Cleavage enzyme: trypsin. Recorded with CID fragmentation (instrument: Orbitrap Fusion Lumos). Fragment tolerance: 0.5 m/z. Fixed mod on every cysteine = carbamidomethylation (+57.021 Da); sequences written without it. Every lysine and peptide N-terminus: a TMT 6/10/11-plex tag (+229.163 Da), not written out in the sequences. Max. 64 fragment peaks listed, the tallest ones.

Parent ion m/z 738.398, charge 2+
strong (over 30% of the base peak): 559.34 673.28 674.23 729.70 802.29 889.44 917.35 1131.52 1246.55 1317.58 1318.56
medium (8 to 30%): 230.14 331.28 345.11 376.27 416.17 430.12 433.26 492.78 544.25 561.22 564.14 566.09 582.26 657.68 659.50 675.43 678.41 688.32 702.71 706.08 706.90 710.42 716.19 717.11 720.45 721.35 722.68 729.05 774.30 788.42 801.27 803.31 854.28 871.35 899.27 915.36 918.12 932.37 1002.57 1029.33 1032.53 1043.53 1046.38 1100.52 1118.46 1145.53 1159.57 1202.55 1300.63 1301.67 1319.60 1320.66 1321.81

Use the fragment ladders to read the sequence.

The precursor is at m/z 738.398, its charge is 2+, and its neutral mass is 1474.781 Da.

y ions in order from the C-terminus, measured from water plus a proton (19.018):
y 345.11: +326.09 = a mass that would fit Y + Y
y 674.23: +329.12 = an open gap
y 803.31: +129.08 = E
y 932.37: +129.06 = E
y 1046.38: +114.01 = N
y 1159.57: +113.19 = L/I
Remainder from the last y ion to MH+: 316.22 = S with the terminal +229.16

b-ion series, N-terminus onward, starting at 1.007 (a proton):
b2 430.12: +429.11 = a gap that may be A + E, or L/I + S, or T + V, after taking off the terminal +229.16 (this step gives no order)
b3 544.25: +114.13 = N
b4 673.28: +129.03 = E
b5 802.29: +129.01 = E
b6 889.44: +87.15 = S
b7 1002.57: +113.13 = L/I
b8 1131.52: +128.95 = E
b9 1202.55: +71.03 = A
b10 1301.67: +99.12 = V
From the last b ion to the whole peptide (MH+, less water): 156.11 = R

The matched peptide reads SLNEESIEAVR and has a calculated mass of 1474.783 Da. The ladders do not distinguish L from I.

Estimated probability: 99%
Ions assigned: {"729.70": "precursor-H2O(2+)", "1131.52": "b8", "802.29": "b5", "674.23": "y6", "673.28": "b4", "889.44": "b6", "1202.55": "b9", "1046.38": "y9", "1301.67": "b10", "803.31": "y7", "1159.57": "y10", "345.11": "y3", "1002.57": "b7", "871.35": "b6-H2O", "544.25": "b3", "915.36": "y8-NH3", "932.37": "y8", "430.12": "b2", "774.30": "a5"}